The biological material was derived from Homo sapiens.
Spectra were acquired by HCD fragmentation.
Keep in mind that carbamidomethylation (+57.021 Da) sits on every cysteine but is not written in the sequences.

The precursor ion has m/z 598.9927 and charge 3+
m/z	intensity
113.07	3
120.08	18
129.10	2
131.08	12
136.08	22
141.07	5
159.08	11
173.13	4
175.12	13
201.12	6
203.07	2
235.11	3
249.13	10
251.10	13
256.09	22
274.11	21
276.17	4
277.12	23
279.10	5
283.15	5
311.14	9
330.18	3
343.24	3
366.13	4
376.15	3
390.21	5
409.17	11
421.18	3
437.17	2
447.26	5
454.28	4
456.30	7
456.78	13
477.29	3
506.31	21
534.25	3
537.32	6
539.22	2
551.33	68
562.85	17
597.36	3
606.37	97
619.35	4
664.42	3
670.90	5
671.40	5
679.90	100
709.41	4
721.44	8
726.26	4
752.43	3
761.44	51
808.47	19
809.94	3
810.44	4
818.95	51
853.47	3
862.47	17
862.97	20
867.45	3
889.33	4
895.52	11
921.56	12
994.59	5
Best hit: ASDYFSLVSVNRPALR
Conf.: near certain, 99%
Modifications: none
Precursor mass error: +7.7 ppm
Bonds covered: 10 of 15
From protein: Cadherin-related family member 5 (CDHR5, Q9HBB8)
Residues: 171-186
Organism: Homo sapiens
Order not shown by the fragments: S9-R12, P13-L15
Fragment ions:
* 175.12 = y1
* 456.30 = y4
* 456.78 = y8²⁺
* 506.31 = y9²⁺
* 562.85 = y10²⁺
* 606.37 = y11²⁺
* 679.90 = y12²⁺
* 761.44 = y13²⁺
* 818.95 = y14²⁺
* 862.47 = y15²⁺
* 159.08 = b2
* 274.11 = b3
* 437.17 = b4
* 709.41 = y6-NH3
* 895.52 = y8-NH3
* 994.59 = y9-NH3
* 597.36 = y11-H2O²⁺
* 670.90 = y12-H2O²⁺
* 671.40 = y12-NH3²⁺
* 752.43 = y13-H2O²⁺
* 809.94 = y14-H2O²⁺
* 810.44 = y14-NH3²⁺
* 853.47 = y15-H2O²⁺
* 141.07 = b2-H2O
* 256.09 = b3-H2O
* 131.08 = a2
* 409.17 = a4
* 173.13 = int SL-CO
* 201.12 = int SL
* 203.07 = int SD
* 235.11 = int FS
* 251.10 = int DY-CO
* 279.10 = int DY
* 366.13 = int SDY
* 447.26 = int FSLV
* 120.08 = imm. F
* 136.08 = imm. Y
* 862.97 = y15²⁺+i